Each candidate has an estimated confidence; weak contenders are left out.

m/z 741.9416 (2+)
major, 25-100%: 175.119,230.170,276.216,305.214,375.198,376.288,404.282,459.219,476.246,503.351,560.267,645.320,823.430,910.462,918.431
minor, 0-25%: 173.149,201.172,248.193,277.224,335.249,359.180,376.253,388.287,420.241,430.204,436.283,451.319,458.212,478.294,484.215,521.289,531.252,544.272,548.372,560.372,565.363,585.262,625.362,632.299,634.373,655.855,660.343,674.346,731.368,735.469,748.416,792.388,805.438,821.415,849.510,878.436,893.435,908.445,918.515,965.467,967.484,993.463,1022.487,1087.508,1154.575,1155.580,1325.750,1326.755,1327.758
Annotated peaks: cleaved tag at 305.21 | b1 at 420.24 | y1 at 451.32 | b2 at 521.29 | y2 at 565.36 | b3 at 634.37 | y4 at 735.47 | b4 at 748.42 | b5 at 805.44 | y5 at 849.51 | b6 at 918.52
Peptide call: [TMTpro]-DTINGLNK[TMTpro] [fairly confident]
Mods: a TMTpro tag on the N-terminus and a TMTpro tag on K8
Elemental formula: C52[13C]14H113N13[15N]4O20
Share of listed intensity explained: 11%
Bonds covered: 7 of 7
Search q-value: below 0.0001
Protein match: Peptide-N(4)-(N-acetyl-beta-glucosaminyl)asparagine amidase (NGLY1, Q96IV0)
Location: 412-419
Observed mass: 1481.869 Da

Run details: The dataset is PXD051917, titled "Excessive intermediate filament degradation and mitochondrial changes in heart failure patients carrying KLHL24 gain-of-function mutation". Sample origin: Homo sapiens. Proteins were proteolysed with trypsin. MS/MS on Orbitrap Exploris 480, fragmentation by HCD.